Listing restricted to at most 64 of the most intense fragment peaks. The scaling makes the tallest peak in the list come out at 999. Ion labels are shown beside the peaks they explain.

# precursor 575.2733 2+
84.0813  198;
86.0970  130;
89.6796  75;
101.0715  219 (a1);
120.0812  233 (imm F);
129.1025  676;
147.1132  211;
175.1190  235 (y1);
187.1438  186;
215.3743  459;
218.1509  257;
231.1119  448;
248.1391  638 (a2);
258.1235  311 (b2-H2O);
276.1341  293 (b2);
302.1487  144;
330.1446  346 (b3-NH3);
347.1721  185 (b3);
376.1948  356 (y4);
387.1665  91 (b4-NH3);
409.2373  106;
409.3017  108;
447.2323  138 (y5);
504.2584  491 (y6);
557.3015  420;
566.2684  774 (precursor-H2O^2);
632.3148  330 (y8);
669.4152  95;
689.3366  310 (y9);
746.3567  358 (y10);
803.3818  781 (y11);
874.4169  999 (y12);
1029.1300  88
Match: QFAGGGGAGASGGR, 99%
Modified residues: none
Chemical formula: C46H72N18O17
Calculated mass: 1148.5323 Da
Precursor error: -0.2 ppm
Bonds covered: 9 of 13
Taxon: Plasmodium falciparum

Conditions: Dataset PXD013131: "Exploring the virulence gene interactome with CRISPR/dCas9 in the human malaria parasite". The sample was sourced from Plasmodium falciparum 3D7. Sample details: strain: 3D7. Proteins were proteolysed with trypsin. The fragmentation method was HCD, and the measurements were made on Q Exactive HF-X.